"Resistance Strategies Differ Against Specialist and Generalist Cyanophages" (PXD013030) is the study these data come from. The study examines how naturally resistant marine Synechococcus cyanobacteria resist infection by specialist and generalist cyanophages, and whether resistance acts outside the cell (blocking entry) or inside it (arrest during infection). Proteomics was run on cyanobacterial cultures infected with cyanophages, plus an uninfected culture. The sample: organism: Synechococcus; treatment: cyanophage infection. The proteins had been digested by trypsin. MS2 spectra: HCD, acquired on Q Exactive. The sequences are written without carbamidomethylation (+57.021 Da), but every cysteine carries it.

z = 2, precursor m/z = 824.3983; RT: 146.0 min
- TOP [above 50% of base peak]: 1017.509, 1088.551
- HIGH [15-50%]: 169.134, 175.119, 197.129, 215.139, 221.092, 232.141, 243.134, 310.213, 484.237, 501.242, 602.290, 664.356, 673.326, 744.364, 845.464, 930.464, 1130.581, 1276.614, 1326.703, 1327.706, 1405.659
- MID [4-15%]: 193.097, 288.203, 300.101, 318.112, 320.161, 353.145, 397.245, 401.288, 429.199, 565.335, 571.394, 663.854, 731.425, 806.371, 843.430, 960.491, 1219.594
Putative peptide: LEEGMAGDNCGLLLR [99%]
Formula: C67H114N20O24S2
Calculated mass: 1646.7756 Da
Matched intensity: 47%
Measured neutral mass: 1646.782 Da
Stretches of unproven order: L1-E2, G11-L12
Identified fragments: [(175.119, "y1"), (215.139, "a2"), (243.134, "b2"), (288.203, "y2"), (300.101, "int EGM-H2O"), (318.112, "int EGM"), (401.288, "y3"), (429.199, "b4"), (571.394, "y5"), (731.425, "y6"), (845.464, "y7"), (960.491, "y8"), (1017.509, "y9"), (1088.551, "y10"), (1219.594, "y11"), (1276.614, "y12"), (1405.659, "y13")]